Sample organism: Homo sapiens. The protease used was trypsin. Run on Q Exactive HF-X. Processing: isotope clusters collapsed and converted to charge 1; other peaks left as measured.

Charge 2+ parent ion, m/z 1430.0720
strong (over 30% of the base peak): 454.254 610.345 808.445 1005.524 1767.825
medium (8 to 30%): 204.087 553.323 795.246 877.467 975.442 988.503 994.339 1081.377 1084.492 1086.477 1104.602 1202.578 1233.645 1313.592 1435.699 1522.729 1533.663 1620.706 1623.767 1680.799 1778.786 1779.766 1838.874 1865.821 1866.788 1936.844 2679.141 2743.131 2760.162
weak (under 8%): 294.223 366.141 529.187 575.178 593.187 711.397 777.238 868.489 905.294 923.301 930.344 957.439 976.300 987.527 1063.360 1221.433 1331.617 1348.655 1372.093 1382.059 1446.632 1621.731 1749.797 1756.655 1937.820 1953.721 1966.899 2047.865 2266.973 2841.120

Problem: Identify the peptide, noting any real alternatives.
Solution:
1. M[Oxidation]GSDGESDQASGTSSDEVQS[Phospho]PTGVC[Carbamidomethyl]LR[Label:13C(6)] (confidence 0.99)

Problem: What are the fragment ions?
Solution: 294.223 (y2), 454.254 (y3), 529.187 (b6-CH4SO), 553.323 (y4), 575.178 (b6-H2O), 593.187 (b6), 610.345 (y5), 711.397 (y6), 777.238 (b8-H2O), 795.246 (b8), 808.445 (y7), 877.467 (y8-H3PO4), 905.294 (b9-H2O), 923.301 (b9), 930.344 (b10-CH4SO), 957.439 (y8-H2O), 975.442 (y8), 994.339 (b10), 1005.524 (y9-H3PO4), 1063.360 (b11-H2O), 1081.377 (b11), 1086.477 (y9-NH3), 1104.602 (y10-H3PO4), 1202.578 (y10), 1221.433 (b13-H2O), 1233.645 (y11-H3PO4), 1313.592 (y11-H2O), 1331.617 (y11), 1348.655 (y12-H3PO4), 1435.699 (y13-H3PO4), 1446.632 (y12), 1522.729 (y14-H3PO4), 1533.663 (y13), 1620.706 (y14), 1623.767 (y15-H3PO4), 1680.799 (y16-H3PO4), 1756.655 (b18), 1767.825 (y17-H3PO4), 1778.786 (y16), 1838.874 (y18-H3PO4), 1865.821 (y17), 1936.844 (y18), 1953.721 (b20-H3PO4), 2047.865 (y19-NH3), 2266.973 (y21)

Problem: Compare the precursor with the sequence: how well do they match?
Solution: Theoretical m/z 1430.0730; mass error -0.7 ppm.

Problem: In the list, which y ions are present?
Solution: y2, y3, y4, y5, y6, y7, y8, y10, y11, y12, y13, y14, y16, y17, y18 and y21.

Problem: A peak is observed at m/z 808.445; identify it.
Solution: The m/z 808.445 peak is y7, meaning the last 7 residues (PTGVCLR), charge 1+.